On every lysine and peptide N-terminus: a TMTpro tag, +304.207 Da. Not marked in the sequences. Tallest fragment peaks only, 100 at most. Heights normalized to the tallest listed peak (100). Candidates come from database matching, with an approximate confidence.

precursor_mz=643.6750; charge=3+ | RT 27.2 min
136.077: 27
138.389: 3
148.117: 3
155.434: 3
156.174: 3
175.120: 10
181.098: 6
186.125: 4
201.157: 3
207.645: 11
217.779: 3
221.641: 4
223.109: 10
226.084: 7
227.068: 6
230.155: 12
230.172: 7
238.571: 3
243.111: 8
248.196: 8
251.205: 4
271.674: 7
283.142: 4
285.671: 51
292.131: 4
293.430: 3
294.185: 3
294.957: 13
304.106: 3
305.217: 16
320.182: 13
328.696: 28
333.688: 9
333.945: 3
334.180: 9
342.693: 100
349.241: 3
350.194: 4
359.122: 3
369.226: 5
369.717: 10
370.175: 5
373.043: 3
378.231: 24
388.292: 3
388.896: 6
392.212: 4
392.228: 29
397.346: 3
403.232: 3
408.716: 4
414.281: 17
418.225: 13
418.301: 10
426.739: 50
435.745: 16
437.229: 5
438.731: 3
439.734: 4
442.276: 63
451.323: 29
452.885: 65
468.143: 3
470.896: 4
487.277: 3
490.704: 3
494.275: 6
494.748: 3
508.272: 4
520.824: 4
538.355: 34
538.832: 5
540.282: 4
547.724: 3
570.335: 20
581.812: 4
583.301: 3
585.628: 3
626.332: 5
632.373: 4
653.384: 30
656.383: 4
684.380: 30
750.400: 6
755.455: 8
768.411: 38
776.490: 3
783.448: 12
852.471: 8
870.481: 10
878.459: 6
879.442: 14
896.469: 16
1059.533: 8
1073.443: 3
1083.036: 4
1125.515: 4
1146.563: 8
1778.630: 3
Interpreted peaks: 451.323 (y1+ +K), 538.355 (y2+ +S), 653.384 (y3+ +D), 768.411 (y4+ +D), 896.469 (y5+ +Q), 1059.533 (y6+ +Y), 1146.563 (y7+ +S), 442.276 (b1+ +H), 221.641 (b1++), 570.335 (b2+ +Q), 285.671 (b2++), 684.380 (b3+ +N), 342.693 (b3++), 783.448 (b4+ +V), 392.228 (b4++), 870.481 (b5+ +S), 435.745 (b5++), 750.400 (y4-H2O+), 878.459 (y5-H2O+), 879.442 (y5-NH3+), 439.734 (y5-H2O++), 333.688 (b3-H2O++), 334.180 (b3-NH3++), 852.471 (b5-H2O+), 426.739 (b5-H2O++), 508.272 (b6-H2O++), 414.281 (a1+), 656.383 (a3+), 755.455 (a4+), 243.111 (internal QN), 292.131 (internal YQ), 359.122 (internal QDD), 136.077 (imm. Y), 305.217 (whole tag)
Putative peptide: HQNVSYQDDSK - 0.99
Modified residues: only the fixed ones; Chemical formula: C70[13C]14H131N19[15N]4O28; Precursor mass error: +7.6 ppm; Intensity explained: 62%; Backbone bonds with an ion: 10 of 10; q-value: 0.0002; Residues whose order the peaks leave open: none

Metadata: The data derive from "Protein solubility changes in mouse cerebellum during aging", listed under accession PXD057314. The material is from Mus musculus. Recorded for this sample: run type: fraction series; material: cerebellum; fraction: 54. Peptides were produced with trypsin as the protease. Spectra from Orbitrap Exploris 480, fragmentation method HCD.